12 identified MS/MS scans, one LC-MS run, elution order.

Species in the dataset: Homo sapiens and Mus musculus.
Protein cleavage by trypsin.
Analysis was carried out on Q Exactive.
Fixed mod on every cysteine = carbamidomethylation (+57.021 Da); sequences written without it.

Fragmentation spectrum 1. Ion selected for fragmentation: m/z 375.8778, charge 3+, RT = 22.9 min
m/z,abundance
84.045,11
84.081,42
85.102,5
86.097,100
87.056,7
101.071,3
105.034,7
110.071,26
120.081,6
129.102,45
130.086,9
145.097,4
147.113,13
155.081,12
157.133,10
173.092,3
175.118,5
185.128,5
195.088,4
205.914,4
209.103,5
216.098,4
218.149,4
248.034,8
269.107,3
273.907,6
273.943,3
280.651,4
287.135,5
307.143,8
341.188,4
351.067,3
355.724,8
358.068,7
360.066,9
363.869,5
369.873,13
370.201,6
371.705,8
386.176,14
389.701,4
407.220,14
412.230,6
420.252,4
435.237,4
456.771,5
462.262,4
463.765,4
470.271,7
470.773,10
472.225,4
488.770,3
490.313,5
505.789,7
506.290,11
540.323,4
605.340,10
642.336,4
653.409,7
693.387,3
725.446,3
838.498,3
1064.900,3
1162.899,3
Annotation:
L/I immonium: 86.10
y1-H2O: 129.10
K-NH3 immonium: 84.08
H immonium: 110.07
y7++: 407.22
y1: 147.11
parent-H2O+++: 369.87
Q-NH3 immonium: 84.05
y5: 605.34
y1-NH3: 130.09
y6++: 371.71
y2: 307.14
parent-NH3+++: 370.20
y8++: 463.77
b6-H2O++: 280.65
y3: 435.24
a1: 101.07
Top candidate: QALAHGLKCK
ID confidence: 0.99
PTMs: only the fixed ones | Chemical formula: C48H84N16O13S | Share of listed intensity explained: 55% | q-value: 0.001

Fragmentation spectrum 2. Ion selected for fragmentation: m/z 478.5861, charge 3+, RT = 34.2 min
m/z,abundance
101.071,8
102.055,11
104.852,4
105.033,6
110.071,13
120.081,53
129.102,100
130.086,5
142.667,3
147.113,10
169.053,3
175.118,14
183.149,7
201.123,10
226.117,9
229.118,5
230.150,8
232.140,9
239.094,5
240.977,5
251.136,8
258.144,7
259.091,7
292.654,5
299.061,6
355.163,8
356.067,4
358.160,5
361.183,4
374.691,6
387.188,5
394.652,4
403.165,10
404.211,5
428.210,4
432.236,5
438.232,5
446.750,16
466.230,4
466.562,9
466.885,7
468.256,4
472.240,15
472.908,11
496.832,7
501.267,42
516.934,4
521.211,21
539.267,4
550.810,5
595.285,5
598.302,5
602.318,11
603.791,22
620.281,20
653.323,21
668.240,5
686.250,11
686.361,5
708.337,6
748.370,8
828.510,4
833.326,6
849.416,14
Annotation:
y10++: 603.79
y11++: 653.32
y4: 521.21
y5: 620.28
y1: 175.12
y7: 849.42
parent-NH3+++: 472.91
E immonium: 102.06
y2: 232.14
y6: 748.37
y6++: 374.69
y10-NH3++: 595.29
int(VEE): 358.16
b6: 686.36
y9++: 539.27
y3: 361.18
y8-NH3++: 466.23
Top candidate: KVEEVTKVCEGR
ID confidence: 0.99
PTMs: only the fixed ones | Chemical formula: C59H104N18O21S | Share of listed intensity explained: 27% | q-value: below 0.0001 | Source protein: Nuclear pore glycoprotein p62 (NUP62, P37198) | Taxon: Homo sapiens

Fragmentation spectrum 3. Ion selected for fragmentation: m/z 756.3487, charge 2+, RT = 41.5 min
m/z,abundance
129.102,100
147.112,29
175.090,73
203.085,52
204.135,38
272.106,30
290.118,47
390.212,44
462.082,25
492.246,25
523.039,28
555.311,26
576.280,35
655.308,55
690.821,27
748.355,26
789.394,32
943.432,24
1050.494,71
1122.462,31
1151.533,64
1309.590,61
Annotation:
y1-H2O: 129.10
a2: 175.09
y9: 1050.49
y10: 1151.53
y12: 1309.59
y12++: 655.31
b2: 203.09
b3: 290.12
y3: 390.21
y2: 204.14
y10++: 576.28
y6: 789.39
b11: 1122.46
b3-H2O: 272.11
y1: 147.11
y13++: 690.82
Top candidate: MASATSSSQRDWGK
ID confidence: 0.99
PTMs: none | Chemical formula: C61H98N20O23S | Share of listed intensity explained: 84% | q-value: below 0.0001 | Source protein: E3 ubiquitin-protein ligase UHRF1 (UHRF1, Q96T88) | Taxon: Homo sapiens

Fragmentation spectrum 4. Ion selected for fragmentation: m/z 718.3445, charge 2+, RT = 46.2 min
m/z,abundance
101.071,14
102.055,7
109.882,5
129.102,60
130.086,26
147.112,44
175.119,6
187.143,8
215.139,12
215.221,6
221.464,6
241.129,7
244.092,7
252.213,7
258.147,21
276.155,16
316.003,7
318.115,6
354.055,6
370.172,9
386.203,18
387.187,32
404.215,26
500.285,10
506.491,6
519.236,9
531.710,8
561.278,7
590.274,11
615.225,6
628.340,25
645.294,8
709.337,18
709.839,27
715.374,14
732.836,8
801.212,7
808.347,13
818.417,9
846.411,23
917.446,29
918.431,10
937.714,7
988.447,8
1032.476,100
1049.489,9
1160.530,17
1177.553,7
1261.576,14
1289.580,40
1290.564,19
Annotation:
b9: 1032.48
y1-H2O: 129.10
y1: 147.11
b11: 1289.58
y3-NH3: 387.19
b8: 917.45
parent-NH3++: 709.84
y1-NH3: 130.09
y3: 404.22
b5: 628.34
b7: 846.41
y2-H2O: 258.15
y3-H2O: 386.20
parent-H2O++: 709.34
b10: 1160.53
y2: 276.16
b6: 715.37
Q immonium: 101.07
a11: 1261.58
y7: 808.35
y5: 590.27
b4: 500.29
y4: 519.24
y9: 1049.49
b3-NH3: 370.17
a7: 818.42
b11++: 645.29
E immonium: 102.06
int(DQ): 244.09
b2-NH3: 241.13
Top candidate: TRELQSMADQEK
ID confidence: 0.99
PTMs: none | Chemical formula: C57H98N18O23S | Share of listed intensity explained: 80% | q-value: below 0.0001

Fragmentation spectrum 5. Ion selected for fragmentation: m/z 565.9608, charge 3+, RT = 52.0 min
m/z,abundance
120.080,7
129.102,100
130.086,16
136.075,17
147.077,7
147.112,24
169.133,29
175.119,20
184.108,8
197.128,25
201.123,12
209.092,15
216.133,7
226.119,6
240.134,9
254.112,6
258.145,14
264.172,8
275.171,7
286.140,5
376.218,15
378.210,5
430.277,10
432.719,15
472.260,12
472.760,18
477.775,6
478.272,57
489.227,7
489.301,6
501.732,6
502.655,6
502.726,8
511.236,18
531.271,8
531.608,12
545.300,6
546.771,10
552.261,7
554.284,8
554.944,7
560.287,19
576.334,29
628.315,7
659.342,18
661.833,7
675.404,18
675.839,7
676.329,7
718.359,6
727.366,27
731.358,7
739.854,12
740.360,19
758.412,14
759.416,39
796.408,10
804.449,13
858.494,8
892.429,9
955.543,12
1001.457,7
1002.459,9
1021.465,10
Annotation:
y1-H2O: 129.10
y5: 576.33
y12++: 727.37
y1: 147.11
parent-NH3+++: 560.29
b8++: 511.24
y6: 675.40
Y immonium: 136.08
y1-NH3: 130.09
y3: 376.22
y2-NH3: 258.15
y7: 804.45
b8: 1021.47
b7: 892.43
b8-NH3++: 502.73
y2: 275.17
y11-NH3++: 661.83
b9-NH3++: 552.26
y4: 489.30
b2-NH3: 226.12
y12-H2O++: 718.36
Top candidate: NKNRESYEVSLTQK
ID confidence: 0.99
PTMs: none | Chemical formula: C71H118N22O26 | Share of listed intensity explained: 42% | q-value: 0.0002 | Source protein: OCIA domain-containing protein 1 (OCIAD1, Q9NX40) | Taxon: Homo sapiens

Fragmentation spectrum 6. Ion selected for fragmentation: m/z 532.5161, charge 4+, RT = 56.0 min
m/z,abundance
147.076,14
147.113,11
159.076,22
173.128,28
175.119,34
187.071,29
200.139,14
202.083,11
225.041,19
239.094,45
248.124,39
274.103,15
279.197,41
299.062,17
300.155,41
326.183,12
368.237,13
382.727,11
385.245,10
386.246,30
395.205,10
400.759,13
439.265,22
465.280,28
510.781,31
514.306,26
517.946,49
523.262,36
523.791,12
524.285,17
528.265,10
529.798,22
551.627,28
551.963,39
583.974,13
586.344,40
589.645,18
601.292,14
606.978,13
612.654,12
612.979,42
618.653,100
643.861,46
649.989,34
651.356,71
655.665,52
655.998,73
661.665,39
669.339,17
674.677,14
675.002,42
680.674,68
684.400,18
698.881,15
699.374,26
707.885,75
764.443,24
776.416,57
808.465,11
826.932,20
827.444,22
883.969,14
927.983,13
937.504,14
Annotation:
y15+++: 618.65
y11++: 707.89
y17+++: 680.67
y12++: 776.42
y12+++: 517.95
y10++: 643.86
y4++: 279.20
y9++: 586.34
y13+++ M+1: 551.96
y16+++: 661.67
y1: 175.12
int(GE): 187.07
y7++: 465.28
y13+++: 551.63
y11-NH3++: 699.37
int(GE-CO): 159.08
y8++: 529.80
y13++: 826.93
y14+++: 589.65
y11-H2O++: 698.88
b3: 274.10
y14++: 883.97
y6++: 400.76
int(SN): 202.08
parent-NH3++++: 528.27
Top candidate: SGESNTHQDIEEKDRLLR
ID confidence: 0.99
PTMs: none | Chemical formula: C86H143N29O34 | Share of listed intensity explained: 47% | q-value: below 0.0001

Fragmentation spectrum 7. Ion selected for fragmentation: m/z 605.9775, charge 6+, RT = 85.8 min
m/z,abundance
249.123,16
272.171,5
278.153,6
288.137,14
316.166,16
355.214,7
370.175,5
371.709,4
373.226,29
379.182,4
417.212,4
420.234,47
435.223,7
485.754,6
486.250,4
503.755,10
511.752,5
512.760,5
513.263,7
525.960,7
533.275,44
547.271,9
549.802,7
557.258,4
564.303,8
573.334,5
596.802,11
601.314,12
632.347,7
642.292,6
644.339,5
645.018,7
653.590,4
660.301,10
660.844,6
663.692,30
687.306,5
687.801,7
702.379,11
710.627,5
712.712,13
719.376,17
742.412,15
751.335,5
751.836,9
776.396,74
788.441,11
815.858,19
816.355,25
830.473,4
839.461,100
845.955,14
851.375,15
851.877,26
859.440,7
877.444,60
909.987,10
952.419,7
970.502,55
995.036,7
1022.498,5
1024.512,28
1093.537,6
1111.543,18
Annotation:
y18+++: 663.69
y15++: 845.96
y19+++: 712.71
y14++: 788.44
y6: 702.38
b6: 660.30
y16++: 909.99
y15+++: 564.30
y18++: 995.04
y14+++: 525.96
b6-H2O: 642.29
b10: 1022.50
y5: 573.33
b10++: 511.75
b7-H2O++: 370.18
y2: 272.17
y7: 830.47
b7++: 379.18
Top candidate: MKEPSSPPPAPTSSTFGLQDGNLRAPHKESTLPR
ID confidence: 0.90
PTMs: none | Chemical formula: C157H252N46O51S | Share of listed intensity explained: 17% | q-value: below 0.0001 | Source protein: MICOS complex subunit MIC25 (CHCHD6, Q9BRQ6) | Taxon: Homo sapiens

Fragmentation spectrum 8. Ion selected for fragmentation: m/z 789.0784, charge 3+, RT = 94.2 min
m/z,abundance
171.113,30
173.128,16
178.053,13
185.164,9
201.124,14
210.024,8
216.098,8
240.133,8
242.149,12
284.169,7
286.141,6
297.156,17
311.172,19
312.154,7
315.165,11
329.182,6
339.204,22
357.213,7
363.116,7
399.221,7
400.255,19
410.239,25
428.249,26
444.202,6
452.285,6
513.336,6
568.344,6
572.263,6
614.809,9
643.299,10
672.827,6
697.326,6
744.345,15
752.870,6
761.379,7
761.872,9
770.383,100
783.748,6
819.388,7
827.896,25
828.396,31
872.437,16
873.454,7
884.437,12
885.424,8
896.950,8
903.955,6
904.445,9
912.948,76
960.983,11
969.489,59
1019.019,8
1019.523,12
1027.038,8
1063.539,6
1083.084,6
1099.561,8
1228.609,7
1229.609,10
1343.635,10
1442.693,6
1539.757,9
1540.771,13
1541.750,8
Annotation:
y13++: 770.38
y16++: 912.95
y17++: 969.49
y14++ M+1: 828.40
b2: 171.11
b5: 428.25
y14++: 827.90
b5-H2O: 410.24
b4-H2O: 311.17
a5: 400.26
y7: 872.44
y6: 744.35
y13 M+1: 1540.77
y15++: 884.44
b3: 242.15
y18++ M+1: 1019.52
y17-NH3++: 960.98
int(GASV): 315.17
y5: 643.30
y11: 1343.64
y10 M+1: 1229.61
y10++: 614.81
y13: 1539.76
y13-NH3++: 761.87
int(GAS): 216.10
y18++: 1019.02
y9: 1099.56
int(DPV): 312.15
y13-H2O++: 761.38
y2: 284.17
int(IGID): 399.22
int(SVIG): 357.21
y14-NH3++: 819.39
y10: 1228.61
b4: 329.18
int(GID): 286.14
y3: 444.20
y12: 1442.69
y4: 572.26
Top candidate: LGASVIGIDPVDENIKTAQCHK
ID confidence: 0.99
PTMs: only the fixed ones | Chemical formula: C101H169N29O34S | Share of listed intensity explained: 75% | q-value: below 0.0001 | Source protein: Ubiquinone biosynthesis O-methyltransferase, mitochondrial (COQ3, Q9NZJ6) | Taxon: Homo sapiens

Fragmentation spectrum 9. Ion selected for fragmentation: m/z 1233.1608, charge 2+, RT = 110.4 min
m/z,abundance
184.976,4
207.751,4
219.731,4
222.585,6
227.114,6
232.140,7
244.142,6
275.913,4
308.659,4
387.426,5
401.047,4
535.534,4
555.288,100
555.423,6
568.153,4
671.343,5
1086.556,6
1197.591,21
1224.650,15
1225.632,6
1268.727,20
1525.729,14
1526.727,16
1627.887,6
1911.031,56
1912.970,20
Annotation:
b5: 555.29
y18: 1911.03
b11: 1197.59
y12: 1268.73
parent-NH3++: 1224.65
y2: 232.14
b2-NH3: 227.11
y15: 1627.89
b2: 244.14
y6: 671.34
Top candidate: SRPVDPSVPFDSKLGVIPNVEGR
ID confidence: 0.90
PTMs: none | Chemical formula: C109H177N31O34 | Share of listed intensity explained: 68% | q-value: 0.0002 | Source protein: NADPH:adrenodoxin oxidoreductase, mitochondrial (FDXR, P22570) | Taxon: Homo sapiens

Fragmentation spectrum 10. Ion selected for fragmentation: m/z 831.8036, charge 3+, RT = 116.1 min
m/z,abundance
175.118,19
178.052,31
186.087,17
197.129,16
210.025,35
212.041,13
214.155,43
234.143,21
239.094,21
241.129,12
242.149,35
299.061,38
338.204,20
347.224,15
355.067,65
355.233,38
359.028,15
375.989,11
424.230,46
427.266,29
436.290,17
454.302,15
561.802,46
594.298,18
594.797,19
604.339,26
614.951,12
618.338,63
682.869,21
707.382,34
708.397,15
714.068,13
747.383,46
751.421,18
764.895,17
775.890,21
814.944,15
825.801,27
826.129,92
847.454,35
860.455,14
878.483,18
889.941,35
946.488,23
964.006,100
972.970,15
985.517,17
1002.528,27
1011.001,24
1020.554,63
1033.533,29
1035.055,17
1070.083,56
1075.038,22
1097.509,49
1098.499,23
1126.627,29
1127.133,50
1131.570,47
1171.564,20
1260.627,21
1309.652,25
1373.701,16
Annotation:
y17++: 964.01
parent-NH3+++: 826.13
y18++: 1020.55
y19++: 1070.08
y20++ M+1: 1127.13
y7++: 424.23
a2: 214.16
b3: 355.23
b2: 242.15
y7: 847.45
y12++: 707.38
y20++: 1126.63
parent-H2O+++: 825.80
b3-NH3: 338.20
y10++ M+1: 594.80
y1: 175.12
y15++: 878.48
y20+++: 751.42
y10++: 594.30
y13++: 764.90
b4-H2O: 436.29
b4: 454.30
Top candidate: QLIVLGNKVDLLPQDAPGYRQR
ID confidence: 0.90
PTMs: none | Chemical formula: C111H185N33O32 | Share of listed intensity explained: 44% | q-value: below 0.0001 | Source protein: Nitric oxide-associated protein 1 (NOA1, Q8NC60) | Taxon: Homo sapiens

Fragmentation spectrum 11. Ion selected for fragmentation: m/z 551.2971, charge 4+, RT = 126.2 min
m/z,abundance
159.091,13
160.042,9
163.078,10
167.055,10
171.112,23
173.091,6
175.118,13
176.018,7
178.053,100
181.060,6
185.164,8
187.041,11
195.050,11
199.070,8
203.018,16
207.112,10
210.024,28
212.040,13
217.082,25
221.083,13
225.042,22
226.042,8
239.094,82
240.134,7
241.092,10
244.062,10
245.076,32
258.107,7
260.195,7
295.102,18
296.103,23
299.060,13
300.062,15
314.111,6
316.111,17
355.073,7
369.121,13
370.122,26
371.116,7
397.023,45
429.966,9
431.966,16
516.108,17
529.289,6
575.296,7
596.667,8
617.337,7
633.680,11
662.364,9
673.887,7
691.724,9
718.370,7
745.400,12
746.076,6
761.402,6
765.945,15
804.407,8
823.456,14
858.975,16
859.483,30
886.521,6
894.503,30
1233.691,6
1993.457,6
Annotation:
y16++: 894.50
y15++ M+1: 859.48
b2: 171.11
y15++: 858.98
y13++: 765.95
y14++: 823.46
y16+++: 596.67
y11++: 673.89
y10++: 617.34
y10: 1233.69
Top candidate: AVDEAADALLKAKEELEKMK
ID confidence: 0.90
PTMs: none | Chemical formula: C95H164N24O33S | Share of listed intensity explained: 16% | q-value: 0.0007

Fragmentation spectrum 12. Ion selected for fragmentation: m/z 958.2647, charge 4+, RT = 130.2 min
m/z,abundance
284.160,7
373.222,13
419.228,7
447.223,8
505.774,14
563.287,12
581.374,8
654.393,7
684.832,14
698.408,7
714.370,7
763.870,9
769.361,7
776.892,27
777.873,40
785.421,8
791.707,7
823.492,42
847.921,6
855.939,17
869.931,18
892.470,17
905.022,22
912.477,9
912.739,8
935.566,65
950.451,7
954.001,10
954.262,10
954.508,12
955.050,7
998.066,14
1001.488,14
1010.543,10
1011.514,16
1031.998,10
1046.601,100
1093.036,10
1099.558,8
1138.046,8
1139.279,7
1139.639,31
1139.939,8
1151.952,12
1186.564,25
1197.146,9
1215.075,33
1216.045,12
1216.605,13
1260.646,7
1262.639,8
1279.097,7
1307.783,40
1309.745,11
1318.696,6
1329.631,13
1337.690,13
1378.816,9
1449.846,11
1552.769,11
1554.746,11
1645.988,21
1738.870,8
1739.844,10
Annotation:
y20++: 1046.60
y9: 935.57
y16++: 823.49
y12: 1307.78
y21++: 1139.64
b14++: 776.89
y17++: 905.02
y16: 1645.99
b15++: 869.93
b18++: 1011.51
y19++: 998.07
int(PFK): 373.22
y14: 1449.85
b14: 1552.77
b19++: 1093.04
parent-NH3++++: 954.00
y22++: 1197.15
y13: 1378.82
y25+++: 912.48
y5: 581.37
b15: 1738.87
int(PSVY): 447.22
y12++: 654.39
int(PSV): 284.16
y24++: 1318.70
Top candidate: ALPPRTEKMAVDQDWPSVYPVAAPFKPSAVPLPVR
ID confidence: 0.90
PTMs: none | Chemical formula: C178H277N45O47S | Share of listed intensity explained: 53% | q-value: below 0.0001 | Source protein: Small ribosomal subunit protein mS35 (MRPS35, P82673) | Taxon: Homo sapiens